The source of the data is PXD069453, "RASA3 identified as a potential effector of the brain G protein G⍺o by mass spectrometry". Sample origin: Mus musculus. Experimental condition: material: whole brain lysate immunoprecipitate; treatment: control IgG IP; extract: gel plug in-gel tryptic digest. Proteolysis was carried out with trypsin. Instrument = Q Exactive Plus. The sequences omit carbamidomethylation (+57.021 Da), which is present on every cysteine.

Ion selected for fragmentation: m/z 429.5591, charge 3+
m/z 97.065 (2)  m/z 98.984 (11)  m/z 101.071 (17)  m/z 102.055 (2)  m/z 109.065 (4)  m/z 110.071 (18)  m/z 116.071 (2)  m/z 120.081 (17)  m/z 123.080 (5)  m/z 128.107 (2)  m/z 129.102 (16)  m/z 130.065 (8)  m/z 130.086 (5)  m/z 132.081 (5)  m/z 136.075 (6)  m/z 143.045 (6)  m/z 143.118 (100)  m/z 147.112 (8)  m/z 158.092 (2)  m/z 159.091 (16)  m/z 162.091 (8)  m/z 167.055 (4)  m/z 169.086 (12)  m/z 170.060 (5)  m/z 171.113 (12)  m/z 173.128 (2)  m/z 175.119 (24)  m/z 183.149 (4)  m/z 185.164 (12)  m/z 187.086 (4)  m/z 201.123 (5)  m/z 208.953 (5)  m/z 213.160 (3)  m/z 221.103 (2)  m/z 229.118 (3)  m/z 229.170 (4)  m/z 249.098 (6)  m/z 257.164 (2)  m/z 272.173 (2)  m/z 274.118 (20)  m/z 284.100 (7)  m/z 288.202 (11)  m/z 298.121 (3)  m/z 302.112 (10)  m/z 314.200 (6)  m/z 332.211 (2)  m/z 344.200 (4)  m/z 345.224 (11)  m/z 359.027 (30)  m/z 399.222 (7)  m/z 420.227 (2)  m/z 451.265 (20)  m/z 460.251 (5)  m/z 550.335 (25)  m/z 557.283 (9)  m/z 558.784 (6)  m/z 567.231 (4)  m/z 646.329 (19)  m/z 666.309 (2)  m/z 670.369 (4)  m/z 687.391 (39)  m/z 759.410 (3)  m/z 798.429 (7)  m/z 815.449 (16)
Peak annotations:
- 175.119: y1+
- 288.202: y2+
- 451.265: y3+
- 550.335: y4+
- 687.391: y5+
- 344.200: y5++
- 815.449: y6+
- 558.784: y8++
- 171.113: b2+
- 158.092: y1-NH3+
- 670.369: y5-NH3+
- 798.429: y6-NH3+
- 143.118: a2+
- 201.123: int ID-CO
- 229.118: int ID
- 274.118: int DW-CO
- 302.112: int DW
- 567.231: int DWQH
- 101.071: imm(Q)
- 110.071: imm(H)
- 136.075: imm(Y)
- 159.091: imm(W)
Proposed sequence: GIDWQHVYLR
P(correct): 99%
Alternative assignments: none found
Elemental formula: C60H87N17O15
Theoretical neutral mass: 1285.6568 Da
Precursor mass error: -1.0 ppm
Bonds covered: 7 of 9
Precursor neutral mass: 1285.655 Da
Probably co-isolated: VLWDLGR, 2+, precursor 429.75. Ions: b2+ 213.160, y3+ 345.224, y4+ 460.251, y5+ 646.329, y6+ 759.410